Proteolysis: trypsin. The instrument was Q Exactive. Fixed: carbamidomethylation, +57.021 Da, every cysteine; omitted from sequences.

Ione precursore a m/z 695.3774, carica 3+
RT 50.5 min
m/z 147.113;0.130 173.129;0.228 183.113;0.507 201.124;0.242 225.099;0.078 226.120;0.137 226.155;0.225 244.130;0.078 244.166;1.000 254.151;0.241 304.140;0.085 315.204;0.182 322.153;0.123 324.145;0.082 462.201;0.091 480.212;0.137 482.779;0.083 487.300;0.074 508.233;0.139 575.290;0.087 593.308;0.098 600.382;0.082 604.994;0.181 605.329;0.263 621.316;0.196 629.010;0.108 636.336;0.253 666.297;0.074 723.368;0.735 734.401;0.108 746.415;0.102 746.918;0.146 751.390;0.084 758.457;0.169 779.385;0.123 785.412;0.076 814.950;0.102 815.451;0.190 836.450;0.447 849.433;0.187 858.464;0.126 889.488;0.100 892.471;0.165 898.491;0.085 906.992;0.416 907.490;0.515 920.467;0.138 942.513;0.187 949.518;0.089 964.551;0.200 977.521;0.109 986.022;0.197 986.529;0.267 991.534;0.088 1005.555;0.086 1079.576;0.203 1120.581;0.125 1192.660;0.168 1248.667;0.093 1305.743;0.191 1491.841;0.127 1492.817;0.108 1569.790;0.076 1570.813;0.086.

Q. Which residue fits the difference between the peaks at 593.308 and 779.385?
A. Subtraction gives 186.077, which matches the residue mass of tryptophan (W) (186.079).

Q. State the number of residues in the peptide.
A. It contains 19 residues.

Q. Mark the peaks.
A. y1 147.11; a2 173.13; b2-H2O 183.11; b2 201.12; SH internal 225.10; y2-H2O 226.16; DK internal 244.13; y2 244.17; b3-H2O 254.15; PSH-H2O internal 304.14; y3 315.20; PSH internal 322.15; HW internal 324.15; y9(2+) 482.78; PSHW internal 508.23; b6-H2O 575.29; b6 593.31; y16(3+) 604.99; y16(3+) isotope 605.33; PSHWL internal 621.32; y6 636.34; y7 723.37; PSHWLL internal 734.40; y13(2+) 746.42; y13(2+) isotope 746.92; a7 751.39; b7 779.39; y14(2+) 814.95; y14(2+) isotope 815.45; y8 836.45; y15(2+) 858.46; b8 892.47; y16(2+) 906.99; y16(2+) isotope 907.49; y17(2+) 942.51; y9 964.55; y18(2+) 986.02; y18(2+) isotope 986.53; b9 1005.56; y10 1079.58; b10 1120.58; y11 1192.66; b11 1248.67; y12 1305.74

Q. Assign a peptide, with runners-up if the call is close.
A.
1. LSAPSHWLLDKLSGTYAPK: 99%